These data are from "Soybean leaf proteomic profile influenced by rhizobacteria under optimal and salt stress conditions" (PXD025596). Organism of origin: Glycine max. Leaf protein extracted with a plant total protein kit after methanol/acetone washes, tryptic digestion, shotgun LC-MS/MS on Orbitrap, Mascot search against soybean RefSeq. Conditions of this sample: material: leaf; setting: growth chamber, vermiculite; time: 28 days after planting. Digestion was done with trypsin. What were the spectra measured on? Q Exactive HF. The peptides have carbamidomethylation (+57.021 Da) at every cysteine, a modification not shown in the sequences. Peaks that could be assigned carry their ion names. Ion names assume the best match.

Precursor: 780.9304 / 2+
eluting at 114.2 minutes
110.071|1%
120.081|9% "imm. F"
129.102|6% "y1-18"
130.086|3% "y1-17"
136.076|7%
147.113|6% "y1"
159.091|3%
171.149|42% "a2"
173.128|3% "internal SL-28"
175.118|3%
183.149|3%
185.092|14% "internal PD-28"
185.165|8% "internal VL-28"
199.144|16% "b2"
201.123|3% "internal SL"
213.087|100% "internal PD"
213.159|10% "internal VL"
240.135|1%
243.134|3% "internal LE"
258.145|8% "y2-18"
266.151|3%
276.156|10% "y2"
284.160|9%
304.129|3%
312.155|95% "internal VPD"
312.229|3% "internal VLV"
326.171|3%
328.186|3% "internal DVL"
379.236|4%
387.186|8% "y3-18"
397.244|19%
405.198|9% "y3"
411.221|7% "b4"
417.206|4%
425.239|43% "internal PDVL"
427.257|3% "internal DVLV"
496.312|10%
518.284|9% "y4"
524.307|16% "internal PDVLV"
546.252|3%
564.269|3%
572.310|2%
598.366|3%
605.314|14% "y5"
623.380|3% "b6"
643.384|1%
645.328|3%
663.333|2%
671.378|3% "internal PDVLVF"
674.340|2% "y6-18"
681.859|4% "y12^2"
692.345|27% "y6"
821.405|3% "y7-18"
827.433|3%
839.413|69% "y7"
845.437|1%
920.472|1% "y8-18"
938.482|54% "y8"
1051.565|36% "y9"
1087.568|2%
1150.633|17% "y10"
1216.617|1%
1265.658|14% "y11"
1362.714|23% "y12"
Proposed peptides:
  VVPDVLVFSSLEEK [confident]
Mods: none
Elemental formula: C72H117N15O23
Theoretical neutral mass: 1559.8447 Da
Bonds covered: 12 of 13
Protein: Cucumisin (LOC100793805, K7M592)
Position in protein: 684-697
Organism: Glycine max
Observed mass: 1559.846 Da